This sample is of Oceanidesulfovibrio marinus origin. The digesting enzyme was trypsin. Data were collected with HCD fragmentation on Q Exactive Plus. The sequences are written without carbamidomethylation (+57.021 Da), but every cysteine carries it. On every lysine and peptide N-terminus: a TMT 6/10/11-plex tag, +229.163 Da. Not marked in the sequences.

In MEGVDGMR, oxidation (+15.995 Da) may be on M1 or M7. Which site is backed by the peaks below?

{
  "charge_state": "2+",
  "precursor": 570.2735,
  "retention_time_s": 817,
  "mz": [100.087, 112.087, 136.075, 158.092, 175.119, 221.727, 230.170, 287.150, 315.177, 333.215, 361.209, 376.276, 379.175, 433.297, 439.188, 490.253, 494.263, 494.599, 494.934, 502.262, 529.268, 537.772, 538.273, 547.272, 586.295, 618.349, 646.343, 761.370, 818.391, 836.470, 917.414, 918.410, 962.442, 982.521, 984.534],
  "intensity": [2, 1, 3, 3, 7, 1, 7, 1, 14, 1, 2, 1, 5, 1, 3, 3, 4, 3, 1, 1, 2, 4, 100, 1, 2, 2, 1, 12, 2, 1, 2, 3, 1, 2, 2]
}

Checked against y3+ at 379.175, b2+ at 490.253 and b5+ at 761.370: M7 fits, no fit for M1. Site assignment: M7 (MEGVDGM[Oxidation]R).

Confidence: 0.99
Labelled peaks: [(538.273, "precursor-CH4SO++"), (315.177, "y3-CH4SO+"), (761.370, "b5+"), (230.170, "whole tag"), (175.119, "y1+"), (379.175, "y3+"), (158.092, "y1-NH3+"), (490.253, "b2+"), (818.391, "b6+"), (618.349, "a4+"), (361.209, "b1+"), (529.268, "b3-H2O+"), (586.295, "y6-CH4SO+"), (547.272, "b3+"), (112.087, "imm. R-NH3"), (646.343, "b4+"), (333.215, "a1+")]